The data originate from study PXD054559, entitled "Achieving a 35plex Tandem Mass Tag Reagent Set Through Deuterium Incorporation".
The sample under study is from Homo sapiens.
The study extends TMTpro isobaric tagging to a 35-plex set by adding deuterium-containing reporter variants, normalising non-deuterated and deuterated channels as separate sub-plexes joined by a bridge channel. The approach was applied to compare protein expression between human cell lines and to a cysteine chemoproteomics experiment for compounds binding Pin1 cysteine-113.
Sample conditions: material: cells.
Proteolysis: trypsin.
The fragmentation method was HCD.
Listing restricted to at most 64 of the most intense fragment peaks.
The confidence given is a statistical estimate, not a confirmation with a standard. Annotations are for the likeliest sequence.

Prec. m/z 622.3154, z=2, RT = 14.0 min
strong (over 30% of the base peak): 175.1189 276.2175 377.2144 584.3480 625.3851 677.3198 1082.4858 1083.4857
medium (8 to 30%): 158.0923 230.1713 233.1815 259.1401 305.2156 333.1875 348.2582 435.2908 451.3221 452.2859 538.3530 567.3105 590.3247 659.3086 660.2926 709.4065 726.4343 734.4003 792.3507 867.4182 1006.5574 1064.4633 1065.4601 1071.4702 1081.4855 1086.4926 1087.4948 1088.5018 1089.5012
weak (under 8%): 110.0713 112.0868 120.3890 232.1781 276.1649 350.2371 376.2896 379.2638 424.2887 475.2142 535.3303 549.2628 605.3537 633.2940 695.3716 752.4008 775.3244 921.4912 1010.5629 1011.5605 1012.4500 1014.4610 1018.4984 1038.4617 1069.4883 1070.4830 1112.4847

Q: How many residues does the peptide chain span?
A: 8 amino acid residues.

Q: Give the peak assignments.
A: [(175.1189, "y1 +R"), (276.1649, "y2 +T"), (377.2144, "y3 +T"), (549.2628, "y5 +GD"), (677.3198, "y6 +Q"), (792.3507, "y7 +D"), (452.2859, "b1 +(tmtpro)-F"), (567.3105, "b2 +D"), (695.3716, "b3 +Q"), (867.4182, "b5 +GD"), (158.0923, "y1-NH3"), (259.1401, "y2-NH3"), (475.2142, "y4-NH3"), (659.3086, "y6-H2O"), (660.2926, "y6-NH3"), (775.3244, "y7-NH3"), (424.2887, "a1"), (112.0868, "imm R-NH3"), (305.2156, "whole tag")]

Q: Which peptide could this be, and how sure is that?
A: {"(tmtpro)-FDQGDTTR": 0.99}

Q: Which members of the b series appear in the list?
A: b1, b2, b3 and b5.

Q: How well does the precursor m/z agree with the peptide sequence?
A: Compared with the calculated m/z (622.3155), the error amounts to -0.2 ppm.

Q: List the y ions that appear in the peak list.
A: y1, y2, y3, y5, y6 and y7.

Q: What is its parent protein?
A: Junctional adhesion molecule A (F11R, Q9Y624), residues 64 to 71.